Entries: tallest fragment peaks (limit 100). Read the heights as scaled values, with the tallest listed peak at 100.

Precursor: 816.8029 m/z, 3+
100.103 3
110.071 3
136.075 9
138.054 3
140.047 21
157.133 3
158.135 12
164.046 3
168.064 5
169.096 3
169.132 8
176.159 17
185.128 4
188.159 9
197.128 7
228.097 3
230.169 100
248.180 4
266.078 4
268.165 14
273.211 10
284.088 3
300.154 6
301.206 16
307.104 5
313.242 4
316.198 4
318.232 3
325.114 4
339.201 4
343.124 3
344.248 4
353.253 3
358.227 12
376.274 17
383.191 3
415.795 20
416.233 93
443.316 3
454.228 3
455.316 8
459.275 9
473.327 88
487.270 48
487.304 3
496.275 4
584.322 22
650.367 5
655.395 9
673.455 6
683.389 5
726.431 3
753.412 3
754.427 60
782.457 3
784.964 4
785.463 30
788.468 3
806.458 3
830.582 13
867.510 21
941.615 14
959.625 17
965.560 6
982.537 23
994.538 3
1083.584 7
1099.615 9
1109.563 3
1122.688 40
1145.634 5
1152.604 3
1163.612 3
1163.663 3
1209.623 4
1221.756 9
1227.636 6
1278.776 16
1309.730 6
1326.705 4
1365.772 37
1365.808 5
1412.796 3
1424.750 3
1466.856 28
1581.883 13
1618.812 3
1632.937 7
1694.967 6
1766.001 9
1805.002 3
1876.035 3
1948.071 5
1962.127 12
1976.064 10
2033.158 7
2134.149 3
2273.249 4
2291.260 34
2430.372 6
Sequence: [TMT6plex]-ADAPVAIDTSGVYEK[TMT6plex]PK[TMT6plex] (0.99)
Elemental formula: C102[13C]12H185N22[15N]3O33
Monoisotopic mass: 2447.3880 Da
Error: -0.5 ppm
Share of listed intensity explained: 72%
Bonds covered: 16 of 16
Species: Nematostella vectensis
Precursor neutral mass: 2447.387 Da
Residues whose order the peaks leave open: none
Peak annotations:
136.08 Imm-Y
157.13 int(AI-28)
169.10 int(AP)
169.13 int(PV-28)
185.13 int(AI)
197.13 int(PV)
230.17 whole tag
268.17 int(APV)
273.21 a(1)
300.15 int(AID)
301.21 b(1)
339.20 int(APVA)
376.27 y(1)
383.19 int(DAPV)
415.80 y(3)^2+
416.23 b(2)
455.32 y(2)-18
459.28 a(3)
473.33 y(2)
487.27 b(3)
487.30 int(EK[TMT6plex])
496.28 int(PVAID)
584.32 b(4)
650.37 int(YEK[TMT6plex])
655.40 a(5)
683.39 b(5)
726.43 a(6)
754.43 b(6)
830.58 y(3)
867.51 b(7)
941.62 y(4)-18
959.63 y(4)
982.54 b(8)
1083.58 b(9)
1122.69 y(5)
1152.60 b(10)-18
1209.62 b(11)-18
1221.76 y(6)
1227.64 b(11)
1278.78 y(7)
1326.71 b(12)
1365.81 y(8)
1466.86 y(9)
1581.88 y(10)
1618.81 b(14)
1694.97 y(11)
1766.00 y(12)
1948.07 a(15)
1962.13 y(14)
1976.06 b(15)
2033.16 y(15)

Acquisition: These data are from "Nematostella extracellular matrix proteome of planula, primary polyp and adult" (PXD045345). Sampled organism(s): Nematostella vectensis. The sample: material: decellularized mesoglea (extracellular matrix). Proteolytic enzyme: trypsin. Instrument for these spectra: Q Exactive.